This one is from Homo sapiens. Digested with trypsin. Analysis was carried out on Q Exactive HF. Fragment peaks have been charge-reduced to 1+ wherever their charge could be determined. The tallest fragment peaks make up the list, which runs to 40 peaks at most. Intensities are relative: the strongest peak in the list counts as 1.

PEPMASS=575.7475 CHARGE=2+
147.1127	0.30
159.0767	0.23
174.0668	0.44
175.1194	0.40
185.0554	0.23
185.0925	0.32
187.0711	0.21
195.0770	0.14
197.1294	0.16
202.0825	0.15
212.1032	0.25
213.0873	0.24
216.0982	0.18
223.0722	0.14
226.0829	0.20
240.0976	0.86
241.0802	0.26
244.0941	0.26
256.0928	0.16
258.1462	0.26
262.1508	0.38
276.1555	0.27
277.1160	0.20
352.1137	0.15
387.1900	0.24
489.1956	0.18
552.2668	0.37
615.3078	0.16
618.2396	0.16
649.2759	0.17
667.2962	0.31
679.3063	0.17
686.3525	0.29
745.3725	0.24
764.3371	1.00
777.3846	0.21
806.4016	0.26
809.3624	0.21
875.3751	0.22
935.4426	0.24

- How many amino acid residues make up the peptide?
  9 amino acid residues.

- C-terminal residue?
  K = lysine.

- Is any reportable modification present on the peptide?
  No, none to report.

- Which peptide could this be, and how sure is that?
  1. EQEPDFEEK	99%

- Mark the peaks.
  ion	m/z
y1	147.1127
y2	276.1555
y4	552.2668
y5	667.2962
y2-H2O	258.1462
y3-H2O	387.1900
y7-H2O	875.3751
b2-H2O	240.0976
b2-NH3	241.0802
EPDF internal	489.1956
PDFEE internal	618.2396

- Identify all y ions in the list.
  y1, y2, y4 and y5.